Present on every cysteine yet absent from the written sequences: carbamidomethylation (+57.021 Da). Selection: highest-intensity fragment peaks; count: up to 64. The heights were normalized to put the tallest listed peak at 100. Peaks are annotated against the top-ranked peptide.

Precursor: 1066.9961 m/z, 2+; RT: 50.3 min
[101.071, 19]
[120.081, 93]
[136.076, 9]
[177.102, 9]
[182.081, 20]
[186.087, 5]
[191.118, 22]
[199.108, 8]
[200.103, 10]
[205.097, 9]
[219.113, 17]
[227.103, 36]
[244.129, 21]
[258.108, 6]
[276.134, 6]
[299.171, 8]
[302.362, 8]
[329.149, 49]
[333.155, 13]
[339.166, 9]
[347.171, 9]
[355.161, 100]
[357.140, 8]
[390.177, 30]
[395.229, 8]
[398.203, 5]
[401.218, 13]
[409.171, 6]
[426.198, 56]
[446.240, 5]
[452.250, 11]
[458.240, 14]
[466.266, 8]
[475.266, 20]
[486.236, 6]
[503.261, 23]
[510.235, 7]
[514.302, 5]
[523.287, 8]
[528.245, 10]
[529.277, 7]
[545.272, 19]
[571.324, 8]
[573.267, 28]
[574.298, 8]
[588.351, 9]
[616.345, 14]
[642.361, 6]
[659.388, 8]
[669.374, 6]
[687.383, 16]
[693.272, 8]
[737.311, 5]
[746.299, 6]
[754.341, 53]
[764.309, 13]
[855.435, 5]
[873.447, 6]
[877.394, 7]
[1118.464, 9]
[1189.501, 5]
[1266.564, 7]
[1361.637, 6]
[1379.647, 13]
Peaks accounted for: 182.081: y1 +Y; 329.149: y2 +F; 528.245: y4 +QA; 754.341: y6 +PE; 205.097: b2 +GF; 333.155: b3 +Q; 390.177: b4 +G; 503.261: b5 +I; 616.345: b6 +L; 687.383: b7 +A; 873.447: b9 +GE; 1266.564: b12 +YDD; 1379.647: b13 +L; 510.235: y4-H2O; 737.311: y6-NH3; 486.236: b5-NH3; 669.374: b7-H2O; 855.435: b9-H2O; 1361.637: b13-H2O; 177.102: a2; 475.266: a5; 588.351: a6; 659.388: a7; 186.087: int QG; 191.118: int AF-CO; 199.108: int PE-CO; 200.103: int QA; 219.113: int AF; 227.103: int PE; 258.108: int EQ; 276.134: int FQ; 299.171: int QGI; 347.171: int QAF; 355.161: int PEQ; 426.198: int PEQA; 446.240: int FQGI; 573.267: int PEQAF; 101.071: Q immonium; 120.081: F immonium; 136.076: Y immonium
Leading candidate: GFQGILAGEYDDLPEQAFY - 99%
Mods: none
Theoretical neutral mass: 2131.9739 Da
Precursor error: +1.8 ppm
Bond coverage: 12 of 18
Protein: ATP synthase subunit beta (atpD, Q5ZRA1)
Organism: Legionella pneumophila
Precursor neutral mass: 2131.978 Da
Order taken from the database: G1-F2, G8-E9, Y10-D12, P14-E15, Q16-A17

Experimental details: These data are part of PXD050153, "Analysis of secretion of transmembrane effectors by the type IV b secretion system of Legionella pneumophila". This one is from Legionella pneumophila. The proteins underwent trypsin digestion. Which instrument and fragmentation? Q Exactive and HCD.